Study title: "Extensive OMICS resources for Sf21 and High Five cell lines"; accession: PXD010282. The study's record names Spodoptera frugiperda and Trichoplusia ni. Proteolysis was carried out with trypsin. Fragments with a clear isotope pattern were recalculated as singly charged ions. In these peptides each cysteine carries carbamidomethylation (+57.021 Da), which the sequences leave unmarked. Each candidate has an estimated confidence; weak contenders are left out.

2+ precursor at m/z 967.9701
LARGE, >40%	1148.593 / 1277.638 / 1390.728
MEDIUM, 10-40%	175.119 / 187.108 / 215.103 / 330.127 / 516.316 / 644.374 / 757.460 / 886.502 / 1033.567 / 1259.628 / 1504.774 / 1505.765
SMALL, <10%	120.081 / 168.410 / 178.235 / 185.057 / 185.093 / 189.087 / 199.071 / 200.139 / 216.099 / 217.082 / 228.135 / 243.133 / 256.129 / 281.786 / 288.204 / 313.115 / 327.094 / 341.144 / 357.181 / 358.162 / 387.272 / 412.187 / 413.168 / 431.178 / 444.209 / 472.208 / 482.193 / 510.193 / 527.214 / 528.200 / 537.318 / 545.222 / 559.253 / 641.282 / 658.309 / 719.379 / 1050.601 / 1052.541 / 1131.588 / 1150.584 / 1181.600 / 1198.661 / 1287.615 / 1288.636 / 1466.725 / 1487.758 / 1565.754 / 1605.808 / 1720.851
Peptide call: DVDTNLEDFEIQEVLR (secure)
Theoretical neutral mass: 1933.9269 Da
Precursor mass error: -0.6 ppm
Backbone bonds with an ion: 14 of 15
Protein match: Vacuolar protein sorting-associated protein 52 homolog (LOC113493495, A0A7E5VG83)
Location: 9-24
Protein's organism: Trichoplusia ni
Neutral mass: 1933.926 Da
Residues the ladder does not order: D1-V2
Assigned peaks:
ion	m/z
imm F	120.081
y1	175.119
a2	187.108
DT-CO internal	189.087
DT-H2O internal	199.071
NL-CO internal	200.139
b2	215.103
TN internal	216.099
DT internal	217.082
NL internal	228.135
LE internal	243.133
y2	288.204
b3	330.127
LED internal	358.162
y3	387.272
b4-H2O	413.168
b4	431.178
DTNL internal	444.209
NLED internal	472.208
y4	516.316
b5-H2O	527.214
b5-NH3	528.200
b5	545.222
b6-NH3	641.282
y5	644.374
b6	658.309
y6	757.460
y7	886.502
y8	1033.567
y9	1148.593
y10-H2O	1259.628
y10	1277.638
y11	1390.728
y12	1504.774
y12 iso1	1505.765
y13	1605.808
y14	1720.851